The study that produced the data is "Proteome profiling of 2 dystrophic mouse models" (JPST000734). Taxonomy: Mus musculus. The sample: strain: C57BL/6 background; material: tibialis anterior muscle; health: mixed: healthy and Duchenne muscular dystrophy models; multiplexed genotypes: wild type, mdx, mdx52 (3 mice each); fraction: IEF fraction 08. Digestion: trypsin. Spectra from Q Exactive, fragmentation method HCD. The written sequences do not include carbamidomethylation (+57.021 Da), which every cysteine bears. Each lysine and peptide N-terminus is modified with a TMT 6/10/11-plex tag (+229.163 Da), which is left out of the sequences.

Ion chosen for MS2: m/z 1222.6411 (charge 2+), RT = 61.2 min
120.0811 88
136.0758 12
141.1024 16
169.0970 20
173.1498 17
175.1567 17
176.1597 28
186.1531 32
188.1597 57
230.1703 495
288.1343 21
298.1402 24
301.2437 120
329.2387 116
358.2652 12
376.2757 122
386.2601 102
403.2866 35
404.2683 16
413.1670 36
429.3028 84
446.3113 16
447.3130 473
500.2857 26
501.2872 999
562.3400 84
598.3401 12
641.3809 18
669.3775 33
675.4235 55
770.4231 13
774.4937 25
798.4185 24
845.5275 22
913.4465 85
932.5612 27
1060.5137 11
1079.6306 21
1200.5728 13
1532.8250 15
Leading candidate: VGDPAEDFGTFFSAVIDAK
Reliability: confident
Explained intensity: 92%
Bond coverage: 16 of 18
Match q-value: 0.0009
Neutral mass: 2443.268 Da
Assignments:
120.08,imm F
141.10,internal PA-28
169.10,internal PA
230.17,cleaved tag
298.14,internal PAE
301.24,a1
329.24,b1
358.27,a2
376.28,y1
386.26,b2
413.17,internal DPAE
429.30,y2-18
447.31,y2
501.29,b3
562.34,y3
598.34,b4
641.38,a5
669.38,b5
675.42,y4
770.42,a6
774.49,y5
798.42,b6
845.53,y6
913.45,b7
932.56,y7
1060.51,b8
1079.63,y8
1200.57,b10-18